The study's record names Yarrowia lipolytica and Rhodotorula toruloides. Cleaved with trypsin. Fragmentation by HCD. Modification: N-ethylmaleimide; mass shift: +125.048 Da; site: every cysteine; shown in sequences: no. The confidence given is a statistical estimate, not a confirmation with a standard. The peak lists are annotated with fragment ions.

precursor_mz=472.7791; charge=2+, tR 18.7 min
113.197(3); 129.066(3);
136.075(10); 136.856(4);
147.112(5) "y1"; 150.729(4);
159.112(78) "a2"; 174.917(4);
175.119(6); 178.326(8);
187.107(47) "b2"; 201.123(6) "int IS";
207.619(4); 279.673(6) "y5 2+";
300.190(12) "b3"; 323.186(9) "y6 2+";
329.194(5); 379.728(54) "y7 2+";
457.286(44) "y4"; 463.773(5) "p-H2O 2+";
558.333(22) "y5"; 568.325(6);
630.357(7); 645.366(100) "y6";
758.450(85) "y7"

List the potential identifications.
SVISTPGRK
ID confidence: 0.99
Next best: none in contention

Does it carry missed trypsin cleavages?
The count is 1, after R8.

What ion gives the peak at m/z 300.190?
That's b3 at m/z 300.190, in other words the first 3 residues (SVI), charge 1+.

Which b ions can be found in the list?
b2 and b3.

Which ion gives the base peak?
That peak, m/z 645.366, is y6: the last 6 residues (STPGRK), charge 1+.